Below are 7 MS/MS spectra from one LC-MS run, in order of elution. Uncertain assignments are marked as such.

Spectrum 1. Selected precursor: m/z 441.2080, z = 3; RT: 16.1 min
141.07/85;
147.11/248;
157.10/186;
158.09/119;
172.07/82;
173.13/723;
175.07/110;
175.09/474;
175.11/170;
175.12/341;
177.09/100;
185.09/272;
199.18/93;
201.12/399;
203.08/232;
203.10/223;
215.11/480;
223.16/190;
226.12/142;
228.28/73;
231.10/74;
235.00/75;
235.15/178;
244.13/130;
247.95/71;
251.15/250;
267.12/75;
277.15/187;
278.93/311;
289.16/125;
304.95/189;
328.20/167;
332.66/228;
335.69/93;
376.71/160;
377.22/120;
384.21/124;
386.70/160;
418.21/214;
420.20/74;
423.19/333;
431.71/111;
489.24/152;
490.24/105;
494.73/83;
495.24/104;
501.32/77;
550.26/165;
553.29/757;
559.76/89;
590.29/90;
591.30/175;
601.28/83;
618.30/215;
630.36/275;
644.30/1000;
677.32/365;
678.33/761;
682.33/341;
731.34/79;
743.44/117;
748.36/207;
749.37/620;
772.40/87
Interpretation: TTETDKPENER selected as M+2, 98%
Mods: none
Molecular formula: C52H86N16O24
Bond coverage: 5 of 10
Assigned peaks:
y1-NH3	158.09
a2	175.11
b2-H2O	185.09
b2	203.10
y6^2	386.70
y3	418.21
y8^2	494.73
y8^2 iso1	495.24
y9-H2O^2	550.26
y10-NH3^2	601.28
y5	644.30
y6	772.40

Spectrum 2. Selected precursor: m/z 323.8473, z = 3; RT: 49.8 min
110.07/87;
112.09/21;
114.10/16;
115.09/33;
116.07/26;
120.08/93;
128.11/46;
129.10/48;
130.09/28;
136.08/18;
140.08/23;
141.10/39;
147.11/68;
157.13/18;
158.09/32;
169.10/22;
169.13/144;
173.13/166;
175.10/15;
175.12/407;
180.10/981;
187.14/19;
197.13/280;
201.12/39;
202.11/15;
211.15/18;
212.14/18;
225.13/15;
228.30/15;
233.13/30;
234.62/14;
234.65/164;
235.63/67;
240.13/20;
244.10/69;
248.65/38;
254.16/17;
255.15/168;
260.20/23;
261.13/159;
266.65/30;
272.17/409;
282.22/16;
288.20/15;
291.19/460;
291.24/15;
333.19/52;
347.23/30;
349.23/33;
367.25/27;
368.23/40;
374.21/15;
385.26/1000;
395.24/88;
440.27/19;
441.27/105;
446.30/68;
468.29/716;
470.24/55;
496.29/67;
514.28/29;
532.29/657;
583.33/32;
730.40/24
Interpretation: PAAFLHASR, 60%
Assigned peaks:
imm(H)	110.07
imm(R-NH3)	112.09
imm(F)	120.08
a2	141.10
y1-NH3	158.09
b2	169.10
y1	175.12
a3	212.14
y4^2	235.63
b3	240.13
y3	333.19
y5	583.33
y6	730.40

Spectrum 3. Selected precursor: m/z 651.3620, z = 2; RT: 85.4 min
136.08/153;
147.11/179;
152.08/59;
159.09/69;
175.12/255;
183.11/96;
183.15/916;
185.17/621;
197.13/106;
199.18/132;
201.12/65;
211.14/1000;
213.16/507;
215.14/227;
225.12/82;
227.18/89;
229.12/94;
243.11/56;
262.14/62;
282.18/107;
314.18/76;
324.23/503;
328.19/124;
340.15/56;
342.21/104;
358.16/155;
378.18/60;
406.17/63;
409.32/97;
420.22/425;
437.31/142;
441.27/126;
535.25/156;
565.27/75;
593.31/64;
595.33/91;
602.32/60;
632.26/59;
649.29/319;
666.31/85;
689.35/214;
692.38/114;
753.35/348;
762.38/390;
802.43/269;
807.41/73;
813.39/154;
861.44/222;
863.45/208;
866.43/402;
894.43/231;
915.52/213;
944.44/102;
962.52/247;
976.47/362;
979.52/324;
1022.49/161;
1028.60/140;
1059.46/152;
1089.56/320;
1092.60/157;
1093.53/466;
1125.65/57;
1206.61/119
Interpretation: VLLDVLNN[Deamidated]SSAR, 90%
Mods: deamidation on N8
Molecular formula: C55H96N16O20
Error: +8.3 ppm
Bond coverage: 8 of 11
Assigned peaks:
y1	175.12
a2	185.17
b2	213.16
internal LDV	328.19
y4	420.22
b4	441.27
y5	535.25
y11-NH3^2	593.31
y6-NH3	632.26
y6	649.29
y7	762.38
y8	861.44
y9	976.47
y10	1089.56

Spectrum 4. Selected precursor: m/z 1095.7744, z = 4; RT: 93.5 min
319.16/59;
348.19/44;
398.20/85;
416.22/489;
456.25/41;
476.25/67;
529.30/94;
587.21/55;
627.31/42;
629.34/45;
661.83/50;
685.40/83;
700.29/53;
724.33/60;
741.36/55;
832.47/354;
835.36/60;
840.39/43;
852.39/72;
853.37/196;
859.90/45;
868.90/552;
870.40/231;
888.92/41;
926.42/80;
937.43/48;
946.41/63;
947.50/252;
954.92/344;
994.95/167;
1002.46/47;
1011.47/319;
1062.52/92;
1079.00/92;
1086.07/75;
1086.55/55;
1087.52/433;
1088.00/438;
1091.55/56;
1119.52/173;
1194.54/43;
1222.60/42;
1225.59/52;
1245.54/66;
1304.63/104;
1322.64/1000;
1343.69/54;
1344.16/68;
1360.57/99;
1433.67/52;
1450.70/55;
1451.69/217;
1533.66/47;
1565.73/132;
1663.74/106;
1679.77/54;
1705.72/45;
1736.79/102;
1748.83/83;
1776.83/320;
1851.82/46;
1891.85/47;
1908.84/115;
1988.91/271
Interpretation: SIFQIQDSSNDGSVDVNEYVTVHESFGLNKEESTEAFKK selected as M+2, 30%; or SIFQIQDSSNDGSVDVNEYVTVHESFGLN[Deamidated]KEESTEAFKK selected as M+1, 10%
Assigned peaks (best match):
b3	348.19
b4	476.25
y25^2	1450.70

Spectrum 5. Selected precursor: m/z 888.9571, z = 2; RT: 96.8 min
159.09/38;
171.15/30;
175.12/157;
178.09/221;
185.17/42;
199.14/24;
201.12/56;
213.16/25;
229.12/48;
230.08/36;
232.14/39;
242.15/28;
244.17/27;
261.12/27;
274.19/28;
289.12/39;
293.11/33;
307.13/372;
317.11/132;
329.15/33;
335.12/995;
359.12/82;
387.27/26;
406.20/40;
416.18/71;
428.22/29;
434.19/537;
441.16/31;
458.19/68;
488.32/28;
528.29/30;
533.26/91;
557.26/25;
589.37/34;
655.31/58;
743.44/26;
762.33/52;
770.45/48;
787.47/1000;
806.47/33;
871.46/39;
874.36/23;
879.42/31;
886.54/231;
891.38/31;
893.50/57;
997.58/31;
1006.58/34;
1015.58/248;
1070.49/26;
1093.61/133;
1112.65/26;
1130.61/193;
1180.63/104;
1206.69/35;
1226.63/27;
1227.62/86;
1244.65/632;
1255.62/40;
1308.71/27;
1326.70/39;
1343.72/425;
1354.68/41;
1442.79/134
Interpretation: [Acetyl]-YEVVNDEVPTTTIVR, 85%
Mods: acetylation on the N-terminus
Molecular formula: C78H125N19O28
Error: +3.1 ppm
Bond coverage: 12 of 14
Assigned peaks:
internal VV-CO	171.15
y1	175.12
a1	178.09
internal IV-CO	185.17
internal VV	199.14
internal EV-CO	201.12
internal IV	213.16
internal EV	229.12
internal ND	230.08
y2	274.19
a2	307.13
b2-H2O	317.11
internal VND	329.15
b2	335.12
internal NDE	359.12
y3	387.27
a3	406.20
b3-H2O	416.18
internal VVND	428.22
b3	434.19
internal VNDE	458.19
y4	488.32
b4	533.26
y5	589.37
b6	762.33
y7-NH3	770.45
y7	787.47
y8	886.54
b7	891.38
y9-H2O	997.58
y9	1015.58
y10	1130.61
y11-NH3	1227.62
y11	1244.65
y12-NH3	1326.70
y12	1343.72
y13	1442.79

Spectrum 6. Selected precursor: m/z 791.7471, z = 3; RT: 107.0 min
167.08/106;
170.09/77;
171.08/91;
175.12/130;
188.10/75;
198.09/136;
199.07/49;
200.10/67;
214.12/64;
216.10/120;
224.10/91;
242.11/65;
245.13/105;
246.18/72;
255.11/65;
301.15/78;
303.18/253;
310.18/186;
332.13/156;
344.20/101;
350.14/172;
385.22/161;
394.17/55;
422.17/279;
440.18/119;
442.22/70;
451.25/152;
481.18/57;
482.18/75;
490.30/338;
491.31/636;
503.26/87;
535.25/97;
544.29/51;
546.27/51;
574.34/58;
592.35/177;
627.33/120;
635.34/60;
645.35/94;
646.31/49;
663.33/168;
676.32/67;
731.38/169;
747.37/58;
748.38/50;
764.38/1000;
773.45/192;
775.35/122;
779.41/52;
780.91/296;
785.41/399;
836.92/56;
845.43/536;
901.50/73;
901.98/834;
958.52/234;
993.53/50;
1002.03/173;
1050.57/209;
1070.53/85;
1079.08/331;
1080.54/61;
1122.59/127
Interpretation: QSGPSLLEVNFLADRLEAEQR selected as M+1, 99%
Mods: none
Molecular formula: C102H166N30O35
Bond coverage: 14 of 20
Assigned peaks:
y1	175.12
a2	188.10
b2-H2O	198.09
b2-NH3	199.07
internal VN	214.12
b2	216.10
internal SGP-H2O	224.10
internal SGP	242.11
b3-H2O	255.11
y2	303.18
internal DRL	385.22
b5-NH3	440.18
y7^2	451.25
y4	503.26
y9^2	544.29
y12^2	731.38
y13^2	780.91
prec-H2O^3	785.41
y14-NH3^2	836.92
y14^2	845.43
y7	901.50
y15^2	901.98
y16^2	958.52
y17-NH3^2	993.53
y17^2	1002.03
y18^2	1050.57
y9-NH3	1070.53
y19^2	1079.08
y20^2	1122.59

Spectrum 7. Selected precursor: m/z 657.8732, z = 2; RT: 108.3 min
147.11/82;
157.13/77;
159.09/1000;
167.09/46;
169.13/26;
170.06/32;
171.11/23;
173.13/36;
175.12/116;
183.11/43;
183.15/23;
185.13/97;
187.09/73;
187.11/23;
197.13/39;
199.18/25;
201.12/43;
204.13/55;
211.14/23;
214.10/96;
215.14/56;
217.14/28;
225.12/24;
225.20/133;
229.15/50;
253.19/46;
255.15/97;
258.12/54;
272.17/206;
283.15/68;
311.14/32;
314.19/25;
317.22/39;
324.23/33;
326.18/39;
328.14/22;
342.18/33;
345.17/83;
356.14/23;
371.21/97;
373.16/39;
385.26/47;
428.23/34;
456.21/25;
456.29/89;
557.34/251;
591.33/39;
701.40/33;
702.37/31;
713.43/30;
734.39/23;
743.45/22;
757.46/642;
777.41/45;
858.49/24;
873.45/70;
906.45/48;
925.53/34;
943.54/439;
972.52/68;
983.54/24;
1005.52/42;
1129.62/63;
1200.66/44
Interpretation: LAWWTVTAIPR selected as M+1, 99%
Mods: none
Molecular formula: C64H96N16O14
Bond coverage: 9 of 10
Assigned peaks:
a2	157.13
imm(W)	159.09
internal TV-CO	173.13
y1	175.12
internal TV-H2O	183.11
internal IP-CO	183.15
b2	185.13
internal TV	201.12
internal IP	211.14
y2-NH3	255.15
internal AW	258.12
y2	272.17
b3	371.21
y3	385.26
y4	456.29
y5	557.34
y7	757.46
y8-H2O	925.53
y8	943.54
y9	1129.62
y10	1200.66

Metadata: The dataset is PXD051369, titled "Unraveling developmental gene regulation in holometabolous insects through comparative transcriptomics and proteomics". Sample from Bombyx mori. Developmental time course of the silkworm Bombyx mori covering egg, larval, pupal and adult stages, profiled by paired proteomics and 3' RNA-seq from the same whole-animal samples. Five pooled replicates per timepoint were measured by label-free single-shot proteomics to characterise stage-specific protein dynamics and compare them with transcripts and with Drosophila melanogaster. Experimental condition: material: whole animal; time: pupa, day 3 post-pupation; stage: pupa. Proteolytic enzyme: trypsin. Mass spectrometer Orbitrap Exploris 480, fragmentation HCD.